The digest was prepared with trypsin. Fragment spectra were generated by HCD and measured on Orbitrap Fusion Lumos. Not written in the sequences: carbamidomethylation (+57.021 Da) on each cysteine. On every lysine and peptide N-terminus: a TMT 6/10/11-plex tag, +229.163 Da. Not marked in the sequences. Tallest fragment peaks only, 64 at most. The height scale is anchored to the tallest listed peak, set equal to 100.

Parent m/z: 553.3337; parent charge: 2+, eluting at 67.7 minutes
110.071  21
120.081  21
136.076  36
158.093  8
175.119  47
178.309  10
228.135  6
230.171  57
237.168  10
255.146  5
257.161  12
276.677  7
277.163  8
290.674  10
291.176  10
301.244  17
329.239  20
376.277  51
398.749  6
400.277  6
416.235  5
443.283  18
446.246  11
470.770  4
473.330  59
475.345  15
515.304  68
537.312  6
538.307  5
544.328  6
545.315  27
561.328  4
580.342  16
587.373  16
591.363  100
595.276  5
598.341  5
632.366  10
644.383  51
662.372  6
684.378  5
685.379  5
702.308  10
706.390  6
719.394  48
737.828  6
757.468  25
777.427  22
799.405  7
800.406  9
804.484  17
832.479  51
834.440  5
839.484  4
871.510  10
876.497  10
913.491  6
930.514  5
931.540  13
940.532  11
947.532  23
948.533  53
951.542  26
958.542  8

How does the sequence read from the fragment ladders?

At charge 2+, a precursor m/z of 553.3337 gives a neutral mass of 1104.653 Da.

y series, C-terminal residue first, counted from water plus a proton (19.018):
y1 175.119: +156.101 = R
y? 591.363: +416.244 = a stretch of undetermined residues
y? 706.390: +115.027 = D
y? 777.427: +71.037 = A
Intact peptide (MH+) less the final y ion: 328.23 = V with the terminal +229.16

The b ions, taken from the N-terminus, build up from a proton (1.007):
b1 329.239: +328.232 = V with the terminal +229.16
b2 400.277: +71.038 = A
b3 515.304: +115.027 = D
b4 662.372: +147.068 = F
b5 719.394: +57.022 = G
b6 832.479: +113.085 = L/I
b7 931.540: +99.061 = V
From the last b ion to the whole peptide (MH+, less water): 156.11 = R

Sequence matched: VADFGLVR (theoretical mass 1104.649 Da). Telling L from I takes more than these masses.

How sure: very high, 99%
Assigned peaks: 175.119 is y1, 591.363 is y5, 706.390 is y6, 777.427 is y7, 329.239 is b1, 400.277 is b2, 515.304 is b3, 662.372 is b4, 719.394 is b5, 832.479 is b6, 931.540 is b7, 158.093 is y1-NH3, 257.161 is y2-NH3, 301.244 is a1, 804.484 is a6, 544.328 is precursor-H2O^2, 120.081 is immonium F, 230.171 is cleaved tag